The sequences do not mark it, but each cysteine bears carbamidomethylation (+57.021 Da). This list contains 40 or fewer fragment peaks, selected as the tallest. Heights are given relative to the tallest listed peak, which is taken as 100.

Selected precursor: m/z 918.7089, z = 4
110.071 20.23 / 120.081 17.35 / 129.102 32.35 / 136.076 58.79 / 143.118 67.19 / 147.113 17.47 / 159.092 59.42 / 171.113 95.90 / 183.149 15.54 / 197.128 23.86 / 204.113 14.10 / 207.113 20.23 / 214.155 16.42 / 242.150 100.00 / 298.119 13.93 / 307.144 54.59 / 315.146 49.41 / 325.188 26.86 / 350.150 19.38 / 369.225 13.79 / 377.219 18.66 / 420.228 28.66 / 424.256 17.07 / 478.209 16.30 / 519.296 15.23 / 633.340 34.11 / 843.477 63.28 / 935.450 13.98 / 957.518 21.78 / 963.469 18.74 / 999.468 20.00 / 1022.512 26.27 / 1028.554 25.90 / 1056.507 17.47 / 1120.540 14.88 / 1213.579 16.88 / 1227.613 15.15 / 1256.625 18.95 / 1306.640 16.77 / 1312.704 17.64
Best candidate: GLAYWQIEVTGPNHDLHSGHFGGAVANPINVLCK
Estimated confidence: 90%
Close rivals: none close
Molecular formula: C165H247N47O47S
Theoretical neutral mass: 3670.8103 Da
Mass error: -1.0 ppm
Matched intensity: 77%
Observed mass: 3670.806 Da
Order taken from the database: G1-L2, Y4-V9, T10-G11, P12-F21, G22-V25, P28-I29
Annotated peaks: {"147.113": "y1", "307.144": "y2", "420.228": "y3", "519.296": "y4", "633.340": "y5", "843.477": "y7", "957.518": "y8", "1028.554": "y9", "1312.704": "y13", "1227.613": "y23^2", "1306.640": "y25^2", "171.113": "b2", "242.150": "b3", "129.102": "y1-18", "143.118": "a2", "214.155": "a3", "315.146": "WQ internal", "325.188": "NPI internal", "350.150": "YW internal", "424.256": "PINV internal", "478.209": "YWQ internal", "110.071": "Imm-H", "120.081": "Imm-F", "136.076": "Imm-Y", "159.092": "Imm-W"}

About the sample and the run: The specimen is from Prevotella intermedia ATCC 25611 = DSM 20706. Experimental condition: strain: ATCC 25611; medium: brain-heart infusion and tryptic soy broth with hemin, vitamin K and cysteine; time: 24 h growth. The protease here was trypsin. Measurements were performed with Orbitrap Fusion Lumos as the instrument.